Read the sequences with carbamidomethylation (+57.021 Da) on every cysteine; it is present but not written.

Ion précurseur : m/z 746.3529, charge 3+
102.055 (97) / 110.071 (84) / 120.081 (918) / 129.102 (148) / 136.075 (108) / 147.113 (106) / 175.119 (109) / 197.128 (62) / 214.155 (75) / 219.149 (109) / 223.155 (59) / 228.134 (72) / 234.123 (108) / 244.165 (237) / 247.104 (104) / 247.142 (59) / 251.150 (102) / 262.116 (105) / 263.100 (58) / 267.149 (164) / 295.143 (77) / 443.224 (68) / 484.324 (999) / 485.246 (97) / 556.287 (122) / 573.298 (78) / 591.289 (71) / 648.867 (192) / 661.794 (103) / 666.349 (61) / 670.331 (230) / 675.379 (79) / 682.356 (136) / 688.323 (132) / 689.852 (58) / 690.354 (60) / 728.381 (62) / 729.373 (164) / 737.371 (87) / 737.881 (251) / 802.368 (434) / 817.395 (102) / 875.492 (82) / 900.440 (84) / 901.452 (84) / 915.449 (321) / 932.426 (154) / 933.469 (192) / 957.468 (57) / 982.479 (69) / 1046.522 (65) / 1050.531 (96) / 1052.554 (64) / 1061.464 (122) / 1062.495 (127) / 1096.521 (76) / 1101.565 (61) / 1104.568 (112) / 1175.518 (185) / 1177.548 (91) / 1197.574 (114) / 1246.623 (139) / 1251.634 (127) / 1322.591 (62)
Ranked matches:
1. HLYAANFDENFLNDQSNPK (90%)
Formula: C99H141N27O33
Precursor mass error: +8.2 ppm
Share of listed intensity explained: 47%
Bonds covered: 14 of 18
Ions assigned: 147.11 = y1 +K; 244.17 = y2 +P; 573.30 = y5 +QSN; 688.32 = y6 +D; 802.37 = y7 +N; 915.45 = y8 +L; 251.15 = b2 +HL; 485.25 = b4 +YA; 556.29 = b5 +A; 670.33 = b6 +N; 817.40 = b7 +F; 932.43 = b8 +D; 1061.46 = b9 +E; 1175.52 = b10 +N; 1322.59 = b11 +F; 661.79 = b11 2+; 129.10 = y1-H2O; 234.12 = b4-H2O 2+; 223.16 = a2; 228.13 = int(LN); 263.10 = int(FD); 102.06 = imm. E; 110.07 = imm. H; 120.08 = imm. F; 136.08 = imm. Y

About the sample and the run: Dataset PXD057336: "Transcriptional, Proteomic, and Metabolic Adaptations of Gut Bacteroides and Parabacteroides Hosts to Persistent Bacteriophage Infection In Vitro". The proteins underwent trypsin digestion. Recorded with HCD fragmentation (instrument: Orbitrap Exploris 480).